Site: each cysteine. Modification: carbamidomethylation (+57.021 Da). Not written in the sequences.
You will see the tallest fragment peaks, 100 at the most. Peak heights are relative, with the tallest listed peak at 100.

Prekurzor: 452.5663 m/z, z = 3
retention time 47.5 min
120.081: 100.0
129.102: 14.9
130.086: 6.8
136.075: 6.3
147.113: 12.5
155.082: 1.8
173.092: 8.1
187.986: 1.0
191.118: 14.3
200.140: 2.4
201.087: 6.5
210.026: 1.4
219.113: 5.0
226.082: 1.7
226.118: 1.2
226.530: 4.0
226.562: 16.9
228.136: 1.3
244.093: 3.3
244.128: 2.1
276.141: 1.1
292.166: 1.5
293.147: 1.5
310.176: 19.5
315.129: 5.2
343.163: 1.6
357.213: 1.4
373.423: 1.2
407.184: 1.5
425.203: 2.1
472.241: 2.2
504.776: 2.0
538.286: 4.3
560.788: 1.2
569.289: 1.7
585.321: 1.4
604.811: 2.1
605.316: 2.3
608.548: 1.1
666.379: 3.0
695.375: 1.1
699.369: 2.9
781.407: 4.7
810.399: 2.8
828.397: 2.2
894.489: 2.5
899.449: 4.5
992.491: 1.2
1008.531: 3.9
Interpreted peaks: {"120.08": "imm(F)", "310.18": "y2", "129.10": "y1-H2O", "191.12": "a2", "147.11": "y1", "173.09": "internal AE-CO", "130.09": "y1-NH3", "201.09": "internal AE", "136.08": "imm(Y)", "315.13": "internal AEN", "219.11": "b2", "781.41": "y6", "538.29": "y4", "1008.53": "y8", "244.09": "internal EN", "666.38": "y5", "894.49": "y7", "200.14": "internal NL-CO", "605.32": "y10++ isotope", "472.24": "internal DKLD", "604.81": "y10++", "244.13": "internal DK", "425.20": "y3", "504.78": "y8++", "569.29": "y9++", "226.08": "internal EN-H2O", "343.16": "internal NLD", "292.17": "y2-H2O", "293.15": "y2-NH3", "357.21": "internal LDK", "228.14": "internal NL"}
Peptide: FAENLDKLDYK
Probability: 0.99
Other possibilities: none close
Molecular formula: C62H94N14O20; Calculated mass: 1354.6769 Da; Backbone bonds with an ion: 10 of 10; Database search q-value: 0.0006; From protein: Uncharacterized protein (CBS1_07155, A0AAE5XCQ6); Residues: 249-259; Protein's organism: Fervidobacterium changbaicum; Precursor neutral mass: 1354.677 Da; Residues the ladder does not order: none

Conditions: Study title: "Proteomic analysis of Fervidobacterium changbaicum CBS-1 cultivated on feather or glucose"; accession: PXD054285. The analysed material came from Fervidobacterium changbaicum. Conditions of this sample: strain: CBS-1; genome: CP026721. Proteolysis: trypsin. Tandem mass spectra were obtained on Orbitrap Exploris 480.